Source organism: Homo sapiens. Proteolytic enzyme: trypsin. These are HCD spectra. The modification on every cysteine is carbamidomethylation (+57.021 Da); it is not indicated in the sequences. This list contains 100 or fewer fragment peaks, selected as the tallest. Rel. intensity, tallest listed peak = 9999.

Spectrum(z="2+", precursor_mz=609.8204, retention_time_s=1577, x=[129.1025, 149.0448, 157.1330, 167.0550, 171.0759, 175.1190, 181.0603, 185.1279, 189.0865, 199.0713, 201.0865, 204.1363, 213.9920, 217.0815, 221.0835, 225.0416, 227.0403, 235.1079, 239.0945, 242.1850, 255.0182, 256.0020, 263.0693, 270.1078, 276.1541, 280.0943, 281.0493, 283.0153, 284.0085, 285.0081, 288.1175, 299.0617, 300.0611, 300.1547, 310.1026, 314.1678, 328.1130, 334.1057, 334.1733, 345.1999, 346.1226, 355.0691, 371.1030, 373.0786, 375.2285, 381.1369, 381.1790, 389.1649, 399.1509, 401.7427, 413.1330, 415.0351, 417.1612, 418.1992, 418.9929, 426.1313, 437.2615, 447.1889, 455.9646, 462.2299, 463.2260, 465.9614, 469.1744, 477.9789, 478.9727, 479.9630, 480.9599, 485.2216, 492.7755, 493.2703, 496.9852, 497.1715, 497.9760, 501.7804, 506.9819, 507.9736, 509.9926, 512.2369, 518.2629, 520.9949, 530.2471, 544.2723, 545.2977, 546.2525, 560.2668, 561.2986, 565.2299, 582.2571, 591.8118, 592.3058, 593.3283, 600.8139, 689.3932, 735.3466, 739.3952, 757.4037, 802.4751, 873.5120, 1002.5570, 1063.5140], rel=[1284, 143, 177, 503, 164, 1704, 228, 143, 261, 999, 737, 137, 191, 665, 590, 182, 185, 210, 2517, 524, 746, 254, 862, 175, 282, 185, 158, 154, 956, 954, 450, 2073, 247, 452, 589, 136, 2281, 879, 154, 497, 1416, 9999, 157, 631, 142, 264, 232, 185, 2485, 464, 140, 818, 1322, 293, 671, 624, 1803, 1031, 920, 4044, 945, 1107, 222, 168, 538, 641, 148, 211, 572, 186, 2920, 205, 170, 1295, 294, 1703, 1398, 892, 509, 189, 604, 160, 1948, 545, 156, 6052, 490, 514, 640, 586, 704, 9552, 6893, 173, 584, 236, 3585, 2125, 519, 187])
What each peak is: y1+ +R at 175.1190, y4+ +SAE at 462.2299, y5+ +V at 561.2986, y6+ +K at 689.3932, y6++ at 345.1999, y7+ +L at 802.4751, y7++ at 401.7427, y8+ +A at 873.5120, y8++ at 437.2615, y9+ +E at 1002.5570, y9++ at 501.7804, y10++ +S at 545.2977, b2+ +ES at 217.0815, b3+ +E at 346.1226, b4+ +A at 417.1612, b5+ +L at 530.2471, b7+ +KV at 757.4037, y5-NH3+ at 544.2723, y9-H2O++ at 492.7755, y9-NH3++ at 493.2703, b2-H2O+ at 199.0713, b3-H2O+ at 328.1130, b4-H2O+ at 399.1509, b5-H2O+ at 512.2369, b7-H2O+ at 739.3952, a2+ at 189.0865, a4+ at 389.1649, parent-H2O++ at 600.8139, internal-AL-CO at 157.1330, internal-AL at 185.1279, internal-EA at 201.0865, internal-LK at 242.1850, internal-SEA-H2O at 270.1078, internal-SEA at 288.1175, internal-EAL at 314.1678
Proposed sequence: ESEALKVSAER, probability 0.99
Chemical formula: C50H87N15O20
Bonds covered: 8 of 10
Protein match: Catenin alpha-3 (CTNNA3, Q9UI47)
Order not fixed by the main ion series: S8-E10